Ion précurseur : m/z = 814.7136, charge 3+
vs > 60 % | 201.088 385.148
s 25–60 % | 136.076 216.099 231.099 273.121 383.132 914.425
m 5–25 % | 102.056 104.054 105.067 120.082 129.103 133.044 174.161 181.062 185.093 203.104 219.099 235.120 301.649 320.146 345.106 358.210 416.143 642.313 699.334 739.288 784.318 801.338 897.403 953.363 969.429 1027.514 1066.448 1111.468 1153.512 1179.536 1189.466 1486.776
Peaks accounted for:
- y2 +EA, 219.099
- y3 +T, 320.146
- y6 +QC(+57.02)M, 739.288
- y10, 1189.466
- b2 +SQ, 216.099
- b3 +G, 273.121
- b8, 801.338
- b9 +I, 914.425
- b10 +I, 1027.514
- y2-H2O, 201.088
- b8-NH3, 784.318
- b9-NH3, 897.403
- internal DDN, 345.106
- internal ADDN, 416.143
- Imm-E, 102.056
- Imm-M, 104.054
- Imm-C(cam), 133.044
What it could be:
1. SQGLADDNIIILPHTDQC(+57.02)MTEA: 90%
Modified residues: carbamidomethylation on C18
Calculated monoisotopic mass: 2441.1203 Da
Error: -0.5 ppm
Intensity explained: 44%
Measured neutral mass: 2441.119 Da

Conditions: Sample species: Xenopus laevis. Digest: trypsin. Spectrometer: Q Exactive HF-X. The peak lists were processed by MaxQuant, which moves fragments of known charge to their 1+ m/z.